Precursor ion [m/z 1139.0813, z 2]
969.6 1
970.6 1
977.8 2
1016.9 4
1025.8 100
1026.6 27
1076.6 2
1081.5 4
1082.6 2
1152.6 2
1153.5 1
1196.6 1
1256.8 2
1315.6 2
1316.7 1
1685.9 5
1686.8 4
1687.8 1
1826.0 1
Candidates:
1. KVPPGLPSSVYAPSASTADYNR, high, 90%
Backbone bonds with an ion: 4 of 21; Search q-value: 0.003; Protein: Transcription factor 4 (Tcf4, Q60722); Location: 174-195; Neutral mass: 2276.148 Da
Ions assigned:
mz,ion
1081.5,y10
1685.9,y16
1025.8,y20++
1826.0,b19
1082.6,y10 isotope
1686.8,y16 isotope

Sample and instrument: Sample origin: Mus musculus. Sample conditions: material: SHH medulloblastoma tumor; health: SHH medulloblastoma; extract: Flag/HA tandem affinity purification, on-bead trypsin digest. Enzyme used for proteolysis: trypsin. Spectra were acquired by CID fragmentation; the instrument was LTQ Orbitrap Velos. Fragment m/z values are accurate only to about 0.5.